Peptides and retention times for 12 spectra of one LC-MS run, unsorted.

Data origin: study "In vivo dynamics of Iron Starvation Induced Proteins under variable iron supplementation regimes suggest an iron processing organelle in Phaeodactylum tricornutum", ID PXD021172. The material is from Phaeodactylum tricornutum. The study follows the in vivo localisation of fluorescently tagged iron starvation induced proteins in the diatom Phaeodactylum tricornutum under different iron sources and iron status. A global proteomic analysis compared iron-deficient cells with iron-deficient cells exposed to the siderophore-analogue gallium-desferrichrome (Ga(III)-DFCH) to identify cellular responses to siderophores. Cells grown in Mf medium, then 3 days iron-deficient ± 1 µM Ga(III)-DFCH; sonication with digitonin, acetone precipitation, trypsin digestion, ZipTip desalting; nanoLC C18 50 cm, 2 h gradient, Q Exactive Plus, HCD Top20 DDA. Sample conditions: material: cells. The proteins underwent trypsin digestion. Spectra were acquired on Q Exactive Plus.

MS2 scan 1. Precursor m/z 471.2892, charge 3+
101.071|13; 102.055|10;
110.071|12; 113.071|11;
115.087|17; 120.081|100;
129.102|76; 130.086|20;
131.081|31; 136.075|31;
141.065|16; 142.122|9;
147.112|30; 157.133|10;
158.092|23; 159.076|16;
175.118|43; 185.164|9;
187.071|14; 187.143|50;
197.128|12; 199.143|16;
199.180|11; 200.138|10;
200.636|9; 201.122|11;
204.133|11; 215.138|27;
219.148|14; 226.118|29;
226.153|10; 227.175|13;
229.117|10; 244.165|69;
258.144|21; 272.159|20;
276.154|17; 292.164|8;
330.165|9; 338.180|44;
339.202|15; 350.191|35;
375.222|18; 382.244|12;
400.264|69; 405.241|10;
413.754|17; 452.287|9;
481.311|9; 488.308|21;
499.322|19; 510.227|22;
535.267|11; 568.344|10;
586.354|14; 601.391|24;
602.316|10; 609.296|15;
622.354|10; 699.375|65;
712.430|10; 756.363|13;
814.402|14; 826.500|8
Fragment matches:
* 101.071 = imm(Q)
* 102.055 = imm(E)
* 129.102 = y1-H2O
* 130.086 = y1-NH3
* 147.112 = y1
* 200.138 = b2
* 258.144 = y2-H2O
* 276.154 = y2
* 375.222 = y3
* 382.244 = b4-H2O
* 405.241 = y7-NH3++
* 413.754 = y7++
* 481.311 = b5-H2O
* 488.308 = y4
* 499.322 = b5
* 568.344 = b6-H2O
* 586.354 = b6
* 601.391 = y5
* 826.500 = y7
Leading candidate: KALSVSPQILVEK
Confidence in the match: confident
Retention time: 37.6 min

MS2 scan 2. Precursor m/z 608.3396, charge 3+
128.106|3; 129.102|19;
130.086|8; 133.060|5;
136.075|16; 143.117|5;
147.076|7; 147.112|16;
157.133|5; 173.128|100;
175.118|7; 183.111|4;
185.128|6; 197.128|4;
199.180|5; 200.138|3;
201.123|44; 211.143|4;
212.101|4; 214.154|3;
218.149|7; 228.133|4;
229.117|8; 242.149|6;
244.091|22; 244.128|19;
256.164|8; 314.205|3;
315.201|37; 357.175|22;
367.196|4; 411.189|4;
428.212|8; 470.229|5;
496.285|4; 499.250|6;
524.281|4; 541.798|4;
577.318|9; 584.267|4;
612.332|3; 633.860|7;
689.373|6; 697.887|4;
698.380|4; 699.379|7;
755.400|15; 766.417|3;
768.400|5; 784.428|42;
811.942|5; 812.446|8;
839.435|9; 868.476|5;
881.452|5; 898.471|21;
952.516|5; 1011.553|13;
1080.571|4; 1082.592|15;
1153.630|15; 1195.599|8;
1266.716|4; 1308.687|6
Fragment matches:
* 129.102 = y1-H2O
* 130.086 = y1-NH3
* 147.112 = y1
* 157.133 = LA-CO internal
* 173.128 = a2
* 183.111 = b2-H2O
* 185.128 = LA internal
* 200.138 = y2-H2O
* 201.123 = b2
* 212.101 = NP internal
* 214.154 = QL-CO internal
* 218.149 = y2
* 228.133 = LN internal
* 229.117 = ID internal
* 242.149 = QL internal
* 244.091 = DQ internal
* 256.164 = LAA internal
* 314.205 = b3
* 315.201 = y3
* 357.175 = IDQ internal
* 428.212 = DQLA internal
* 541.798 = y10++
* 577.318 = y11++
* 633.860 = y12++
* 689.373 = y13-NH3++
* 697.887 = y13++
* 755.400 = y14++
* 766.417 = y7-H2O
* 784.428 = y7
* 811.942 = y15++
* 812.446 = b8
* 898.471 = y8
* 1011.553 = y9
* 1082.592 = y10
* 1153.630 = y11
* 1266.716 = y12
Leading candidate: SLIDQLAALNPTRDPAK
Confidence in the match: confident
Retention time: 63.0 min

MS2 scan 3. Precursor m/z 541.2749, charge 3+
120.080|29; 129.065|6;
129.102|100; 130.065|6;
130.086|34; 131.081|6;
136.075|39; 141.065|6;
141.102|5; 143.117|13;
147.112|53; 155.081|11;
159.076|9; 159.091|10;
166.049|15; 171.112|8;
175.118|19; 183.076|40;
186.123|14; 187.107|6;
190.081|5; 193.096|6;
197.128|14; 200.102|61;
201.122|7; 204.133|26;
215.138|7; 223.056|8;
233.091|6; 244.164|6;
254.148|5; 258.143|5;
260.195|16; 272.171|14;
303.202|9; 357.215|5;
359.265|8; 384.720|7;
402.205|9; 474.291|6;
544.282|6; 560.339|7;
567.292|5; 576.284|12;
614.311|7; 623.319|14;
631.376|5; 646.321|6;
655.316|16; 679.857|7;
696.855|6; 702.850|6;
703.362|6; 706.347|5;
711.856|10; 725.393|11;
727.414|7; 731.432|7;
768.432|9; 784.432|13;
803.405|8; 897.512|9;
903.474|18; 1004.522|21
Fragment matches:
* 129.102 = y1-H2O
* 130.086 = y1-NH3
* 147.112 = y1
* 183.076 = b2-NH3
* 200.102 = b2
* 260.195 = y2
* 357.215 = y6-H2O++
* 359.265 = y3
* 474.291 = y4
* 544.282 = y10-CH4SO++
* 576.284 = y10++
* 623.319 = y12-CH4SO++
* 655.316 = y12++
* 679.857 = y13-CH4SO++
* 702.850 = y13-H2O++
* 711.856 = y13++
* 731.432 = y6
* 903.474 = y8
* 1004.522 = y9
Leading candidate: AQLGTM[+15.9949]TGDEKDVLK
Confidence in the match: confident
Retention time: 24.2 min

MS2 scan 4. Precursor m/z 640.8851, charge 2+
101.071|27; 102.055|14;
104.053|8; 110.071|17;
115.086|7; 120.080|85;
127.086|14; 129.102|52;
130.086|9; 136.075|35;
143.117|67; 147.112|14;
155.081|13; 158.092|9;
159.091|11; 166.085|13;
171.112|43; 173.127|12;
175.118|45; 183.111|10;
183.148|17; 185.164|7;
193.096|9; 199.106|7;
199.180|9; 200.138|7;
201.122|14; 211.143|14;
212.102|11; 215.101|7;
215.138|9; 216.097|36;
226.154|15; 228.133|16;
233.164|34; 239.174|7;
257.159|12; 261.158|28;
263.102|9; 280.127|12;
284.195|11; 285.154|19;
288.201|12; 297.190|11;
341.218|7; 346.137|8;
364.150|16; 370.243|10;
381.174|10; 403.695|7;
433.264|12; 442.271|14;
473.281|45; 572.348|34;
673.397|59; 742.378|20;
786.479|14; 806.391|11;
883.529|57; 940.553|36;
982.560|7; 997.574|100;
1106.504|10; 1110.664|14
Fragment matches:
* 101.071 = imm(Q)
* 127.086 = GP-CO internal
* 143.117 = a2
* 155.081 = GP internal
* 158.092 = y1-NH3
* 171.112 = b2
* 173.127 = TV-CO internal
* 175.118 = y1
* 183.111 = TV-H2O internal
* 183.148 = PL-CO internal
* 201.122 = TV internal
* 211.143 = PL internal
* 212.102 = GGP internal
* 215.138 = LT internal
* 228.133 = LGG internal
* 284.195 = b3
* 285.154 = VGQ internal
* 288.201 = y2
* 341.218 = b4
* 433.264 = y8-H2O++
* 442.271 = y8++
* 473.281 = y4
* 572.348 = y5
* 673.397 = y6
* 786.479 = y7
* 883.529 = y8
* 940.553 = y9
* 997.574 = y10
* 1110.664 = y11
Leading candidate: GLLGGPLTVGQLR
Confidence in the match: confident
Retention time: 57.8 min

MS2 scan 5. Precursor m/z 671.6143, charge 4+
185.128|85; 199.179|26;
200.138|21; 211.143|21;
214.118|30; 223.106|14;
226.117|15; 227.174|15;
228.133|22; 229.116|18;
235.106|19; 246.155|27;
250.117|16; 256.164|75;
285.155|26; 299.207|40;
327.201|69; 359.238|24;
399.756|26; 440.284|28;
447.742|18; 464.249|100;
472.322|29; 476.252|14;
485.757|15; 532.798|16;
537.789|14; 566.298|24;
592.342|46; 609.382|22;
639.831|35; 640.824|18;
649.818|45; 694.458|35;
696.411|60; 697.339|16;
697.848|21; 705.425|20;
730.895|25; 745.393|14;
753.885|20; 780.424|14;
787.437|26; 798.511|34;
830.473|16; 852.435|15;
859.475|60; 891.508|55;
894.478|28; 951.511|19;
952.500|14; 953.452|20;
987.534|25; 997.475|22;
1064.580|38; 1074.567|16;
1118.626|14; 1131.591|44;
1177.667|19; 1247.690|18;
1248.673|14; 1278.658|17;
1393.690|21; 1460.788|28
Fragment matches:
* 246.155 = y2
* 285.155 = b3
* 359.238 = y3
* 447.742 = b8++
* 472.322 = y4
* 485.757 = y8-NH3++
* 532.798 = b10++
* 537.789 = y9++
* 566.298 = y10++
* 609.382 = y5
* 639.831 = y11++
* 696.411 = y6
* 697.339 = y12++
* 753.885 = y13++
* 859.475 = y7
* 894.478 = b8
* 987.534 = y8
* 1064.580 = b10
* 1074.567 = y9
* 1131.591 = y10
* 1177.667 = b11
* 1278.658 = y11
* 1393.690 = y12
Leading candidate: LGNLDRPQVAILDFGSQYSHLIAR
Confidence in the match: confident
Likely co-fragmented peptide: IAAAILGGVENIWIKPGYK (3+, m/z 671.72): b2 185.128, b3 256.164, b4 327.201, b5 440.284, y4 464.249, y5 592.342, y6 705.425, y7 891.508, y9 1118.626, y13 1460.788
Retention time: 64.8 min

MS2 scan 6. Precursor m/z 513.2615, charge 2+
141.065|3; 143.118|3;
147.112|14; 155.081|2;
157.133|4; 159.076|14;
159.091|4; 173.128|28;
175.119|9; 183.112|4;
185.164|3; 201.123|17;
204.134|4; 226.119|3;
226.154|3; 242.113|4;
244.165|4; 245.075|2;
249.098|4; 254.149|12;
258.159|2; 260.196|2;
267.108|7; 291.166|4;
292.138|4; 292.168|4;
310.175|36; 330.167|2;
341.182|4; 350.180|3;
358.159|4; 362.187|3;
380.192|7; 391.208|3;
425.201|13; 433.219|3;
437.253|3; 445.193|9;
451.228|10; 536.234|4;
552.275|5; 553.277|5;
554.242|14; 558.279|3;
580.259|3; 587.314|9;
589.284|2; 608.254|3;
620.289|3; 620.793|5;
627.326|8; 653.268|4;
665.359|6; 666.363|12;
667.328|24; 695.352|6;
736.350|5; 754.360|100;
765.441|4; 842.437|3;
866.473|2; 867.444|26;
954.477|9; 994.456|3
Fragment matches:
* 141.065 = b2-H2O
* 147.112 = y1
* 159.076 = b2
* 173.128 = SI-CO internal
* 183.112 = SI-H2O internal
* 201.123 = SI internal
* 244.165 = a3
* 245.075 = ED internal
* 254.149 = b3-H2O
* 310.175 = y2
* 330.167 = SLE internal
* 341.182 = b4-H2O
* 358.159 = LED internal
* 425.201 = y3
* 445.193 = SLED internal
* 536.234 = y4-H2O
* 554.242 = y4
* 667.328 = y5
* 736.350 = y6-H2O
* 754.360 = y6
* 867.444 = y7
* 954.477 = y8
Leading candidate: ASISLEDYK
Confidence in the match: confident
Retention time: 34.8 min

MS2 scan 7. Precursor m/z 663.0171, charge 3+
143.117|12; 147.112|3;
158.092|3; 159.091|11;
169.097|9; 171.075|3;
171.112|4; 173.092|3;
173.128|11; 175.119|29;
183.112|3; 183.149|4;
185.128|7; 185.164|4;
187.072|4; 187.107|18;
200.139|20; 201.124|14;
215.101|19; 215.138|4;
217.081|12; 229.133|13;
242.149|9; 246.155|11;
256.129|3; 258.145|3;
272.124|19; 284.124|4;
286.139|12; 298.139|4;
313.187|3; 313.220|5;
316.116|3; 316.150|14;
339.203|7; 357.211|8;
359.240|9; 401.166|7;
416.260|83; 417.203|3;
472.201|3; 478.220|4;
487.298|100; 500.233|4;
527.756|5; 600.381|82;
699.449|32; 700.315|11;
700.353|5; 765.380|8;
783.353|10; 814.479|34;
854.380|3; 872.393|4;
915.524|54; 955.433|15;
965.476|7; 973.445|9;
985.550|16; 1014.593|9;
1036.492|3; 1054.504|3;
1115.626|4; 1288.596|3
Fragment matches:
* 143.117 = GL-CO internal
* 158.092 = y1-NH3
* 171.112 = GL internal
* 173.092 = TA internal
* 173.128 = TV-CO internal
* 175.119 = y1
* 183.112 = TV-H2O internal
* 185.128 = LA internal
* 187.072 = DA internal
* 187.107 = a2
* 201.124 = TV internal
* 215.101 = b2
* 217.081 = TD internal
* 242.149 = LAG internal
* 246.155 = y2
* 272.124 = b3
* 286.139 = DGL internal
* 298.139 = VTD-H2O internal
* 313.187 = AGIA internal
* 316.116 = DAE internal
* 316.150 = VTD internal
* 359.240 = y3
* 401.166 = DGLD internal
* 416.260 = y4
* 487.298 = y5
* 500.233 = b5
* 600.381 = y6
* 699.449 = y7
* 700.315 = b7
* 783.353 = b8-H2O
* 814.479 = y8
* 854.380 = b9-H2O
* 872.393 = b9
* 915.524 = y9
* 955.433 = b10-H2O
* 973.445 = b10
* 1014.593 = y10
* 1054.504 = b11-H2O
* 1288.596 = b13
Leading candidate: VDGLDAETATVTDVLAGIAR
Confidence in the match: confident
Retention time: 81.9 min

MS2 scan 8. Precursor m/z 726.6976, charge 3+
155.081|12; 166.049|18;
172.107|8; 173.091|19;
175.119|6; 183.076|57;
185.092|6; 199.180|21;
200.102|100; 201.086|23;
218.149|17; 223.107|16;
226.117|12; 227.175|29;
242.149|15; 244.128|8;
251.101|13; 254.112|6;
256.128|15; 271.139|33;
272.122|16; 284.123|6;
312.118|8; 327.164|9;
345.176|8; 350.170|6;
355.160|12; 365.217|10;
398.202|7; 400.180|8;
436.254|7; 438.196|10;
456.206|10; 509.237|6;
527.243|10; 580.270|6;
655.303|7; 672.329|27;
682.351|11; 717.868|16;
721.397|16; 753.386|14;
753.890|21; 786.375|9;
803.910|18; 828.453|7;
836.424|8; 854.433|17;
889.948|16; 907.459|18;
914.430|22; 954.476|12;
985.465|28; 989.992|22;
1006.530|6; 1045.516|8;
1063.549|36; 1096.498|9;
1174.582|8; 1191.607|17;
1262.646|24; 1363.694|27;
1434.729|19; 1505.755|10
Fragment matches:
* 155.081 = AT-H2O internal
* 172.107 = a2
* 173.091 = AT internal
* 183.076 = b2-NH3
* 200.102 = b2
* 201.086 = AE internal
* 218.149 = y2
* 226.117 = TAA-H2O internal
* 244.128 = TAA internal
* 254.112 = b3-NH3
* 271.139 = b3
* 272.122 = AEA internal
* 345.176 = ATTA internal
* 365.217 = y3
* 400.180 = b4
* 436.254 = y4
* 655.303 = b7-H2O
* 682.351 = y13++
* 717.868 = y14++
* 721.397 = y6
* 753.386 = y15++
* 753.890 = y15++ M+1
* 803.910 = y16++
* 836.424 = y7
* 854.433 = y17++
* 889.948 = y18++
* 907.459 = y8
* 954.476 = y19++
* 989.992 = y20++
* 1006.530 = y9
* 1045.516 = y21-NH3++
* 1063.549 = y10
* 1174.582 = y11-NH3
* 1191.607 = y11
* 1262.646 = y12
* 1363.694 = y13
* 1434.729 = y14
* 1505.755 = y15
Leading candidate: AQAEATTAATAQGVADREAFAK
Confidence in the match: confident
Retention time: 32.1 min

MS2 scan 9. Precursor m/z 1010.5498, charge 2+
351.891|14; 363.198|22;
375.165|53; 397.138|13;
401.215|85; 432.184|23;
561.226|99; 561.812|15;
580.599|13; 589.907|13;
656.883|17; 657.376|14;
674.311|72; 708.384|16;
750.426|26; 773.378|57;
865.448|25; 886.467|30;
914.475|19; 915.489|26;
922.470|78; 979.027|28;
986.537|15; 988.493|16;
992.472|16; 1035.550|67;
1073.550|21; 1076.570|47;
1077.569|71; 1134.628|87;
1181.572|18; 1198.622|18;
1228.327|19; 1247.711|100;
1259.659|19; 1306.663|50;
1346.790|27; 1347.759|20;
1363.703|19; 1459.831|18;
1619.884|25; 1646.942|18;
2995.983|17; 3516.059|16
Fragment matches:
* 375.165 = b3
* 401.215 = y3
* 432.184 = b4
* 561.226 = b5
* 674.311 = b6
* 750.426 = y6
* 773.378 = b7
* 865.448 = y7
* 886.467 = b8
* 914.475 = b17-H2O++
* 922.470 = y8
* 1035.550 = y9
* 1134.628 = y10
* 1247.711 = y11
* 1346.790 = y12
* 1619.884 = b15
Leading candidate: [+42.0106]-ANFGELVLVLGDVHIPER
Confidence in the match: confident
Retention time: 94.5 min

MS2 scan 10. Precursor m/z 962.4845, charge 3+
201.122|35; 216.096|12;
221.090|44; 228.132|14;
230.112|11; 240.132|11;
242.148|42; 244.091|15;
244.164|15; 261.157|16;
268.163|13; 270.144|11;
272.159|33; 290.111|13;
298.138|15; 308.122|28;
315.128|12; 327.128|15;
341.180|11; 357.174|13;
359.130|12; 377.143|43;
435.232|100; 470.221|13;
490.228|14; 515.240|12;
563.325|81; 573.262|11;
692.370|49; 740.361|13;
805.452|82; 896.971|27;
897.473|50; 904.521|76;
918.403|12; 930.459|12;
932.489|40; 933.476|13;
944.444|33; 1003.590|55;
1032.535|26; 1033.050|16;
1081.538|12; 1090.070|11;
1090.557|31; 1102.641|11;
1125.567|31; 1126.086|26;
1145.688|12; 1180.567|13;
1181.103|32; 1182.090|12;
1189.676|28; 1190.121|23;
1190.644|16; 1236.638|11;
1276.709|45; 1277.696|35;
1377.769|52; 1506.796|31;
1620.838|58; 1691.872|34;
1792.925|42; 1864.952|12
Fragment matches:
* 201.122 = SL internal
* 216.096 = NE-CO internal
* 221.090 = b2
* 242.148 = LQ internal
* 244.091 = NE internal
* 272.159 = SLA internal
* 290.111 = b3-H2O
* 308.122 = b3
* 315.128 = QAD internal
* 377.143 = b4-H2O
* 435.232 = y3
* 490.228 = b5-H2O
* 563.325 = y4
* 692.370 = y5
* 805.452 = y6
* 896.971 = y16++
* 897.473 = y16++ M+1
* 904.521 = y7
* 932.489 = y17++
* 1003.590 = y8
* 1032.535 = y19++
* 1081.538 = y20-NH3++
* 1090.070 = y20++
* 1102.641 = y9
* 1125.567 = y21++
* 1181.103 = y22-NH3++
* 1189.676 = y10
* 1276.709 = y11
* 1377.769 = y12
* 1506.796 = y13
* 1620.838 = y14
* 1691.872 = y15
* 1792.925 = y16
Leading candidate: GYSSLQADSLATANETSSVVVLEKPYR
Confidence in the match: fairly confident
Retention time: 54.9 min

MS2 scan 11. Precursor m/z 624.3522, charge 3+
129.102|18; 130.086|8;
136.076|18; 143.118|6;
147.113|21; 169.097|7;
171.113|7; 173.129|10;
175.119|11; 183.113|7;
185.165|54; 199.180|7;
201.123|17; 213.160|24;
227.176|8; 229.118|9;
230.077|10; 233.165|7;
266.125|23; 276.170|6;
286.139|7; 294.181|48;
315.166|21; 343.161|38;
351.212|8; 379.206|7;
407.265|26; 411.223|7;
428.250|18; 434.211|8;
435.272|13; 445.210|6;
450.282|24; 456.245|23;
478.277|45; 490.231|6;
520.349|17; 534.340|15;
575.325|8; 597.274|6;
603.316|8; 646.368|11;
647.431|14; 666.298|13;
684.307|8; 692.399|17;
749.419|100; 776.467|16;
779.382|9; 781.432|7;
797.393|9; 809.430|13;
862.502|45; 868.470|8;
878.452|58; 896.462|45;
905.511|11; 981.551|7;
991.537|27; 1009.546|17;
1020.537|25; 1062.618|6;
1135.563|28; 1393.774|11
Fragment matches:
* 129.102 = y1-H2O
* 130.086 = y1-NH3
* 136.076 = imm(Y)
* 143.118 = LG-CO internal
* 147.113 = y1
* 169.097 = PA internal
* 171.113 = LG internal
* 173.129 = SI-CO internal
* 183.113 = SI-H2O internal
* 185.165 = a2
* 199.180 = IL-CO internal
* 201.123 = SI internal
* 213.160 = b2
* 227.176 = IL internal
* 230.077 = GGD internal
* 266.125 = AGH internal
* 276.170 = y2-H2O
* 286.139 = GDI internal
* 294.181 = y2
* 343.161 = LGGD internal
* 379.206 = LAGH internal
* 407.265 = y3
* 450.282 = a5
* 478.277 = b5
* 520.349 = y4
* 575.325 = b6
* 646.368 = b7
* 692.399 = y6
* 749.419 = y7
* 781.432 = a8
* 809.430 = b8
* 862.502 = y8
* 868.470 = a9
* 878.452 = b9-H2O
* 896.462 = b9
* 981.551 = a10
* 991.537 = b10-H2O
* 1009.546 = b10
* 1062.618 = y10
* 1393.774 = y13
Leading candidate: VLAGHPAYSILGGDILFK
Confidence in the match: confident
Likely co-fragmented peptide: IDDEELVLFR (2+, m/z 624.83): y1 175.119, b2 229.118, y3 435.272, y4 534.340, y6 776.467, y7 905.511, y8 1020.537, y9 1135.563
Retention time: 62.3 min

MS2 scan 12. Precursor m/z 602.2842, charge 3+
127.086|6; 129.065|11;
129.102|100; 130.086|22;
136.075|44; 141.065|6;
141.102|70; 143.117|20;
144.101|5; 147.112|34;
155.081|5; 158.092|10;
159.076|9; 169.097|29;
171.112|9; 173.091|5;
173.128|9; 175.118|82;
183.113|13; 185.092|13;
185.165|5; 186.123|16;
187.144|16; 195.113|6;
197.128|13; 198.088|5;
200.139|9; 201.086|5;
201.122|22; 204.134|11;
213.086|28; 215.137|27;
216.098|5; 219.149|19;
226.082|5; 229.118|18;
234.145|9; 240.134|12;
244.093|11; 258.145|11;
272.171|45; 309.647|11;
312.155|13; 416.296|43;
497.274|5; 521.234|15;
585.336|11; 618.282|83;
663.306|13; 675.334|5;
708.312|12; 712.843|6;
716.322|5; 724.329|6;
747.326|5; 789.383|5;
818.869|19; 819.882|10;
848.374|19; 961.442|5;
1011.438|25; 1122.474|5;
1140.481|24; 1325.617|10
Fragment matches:
* 136.075 = imm(Y)
* 141.102 = a2
* 158.092 = y1-NH3
* 169.097 = b2
* 175.118 = y1
* 185.092 = PS internal
* 186.123 = GK internal
* 195.113 = PP internal
* 213.086 = PD internal
* 240.134 = KE-H2O internal
* 258.145 = KE internal
* 309.647 = y6++
* 312.155 = PDV internal
* 497.274 = PDVGK internal
* 521.234 = y5
* 618.282 = y6
* 663.306 = y12++
* 712.843 = y13++
* 747.326 = y7
* 818.869 = y15++
* 848.374 = y8
* 1011.438 = y9
* 1122.474 = y10-H2O
* 1140.481 = y10
* 1325.617 = y12
Leading candidate: APPDVGKEYTEPSSGDR
Confidence in the match: confident
Retention time: 22.6 min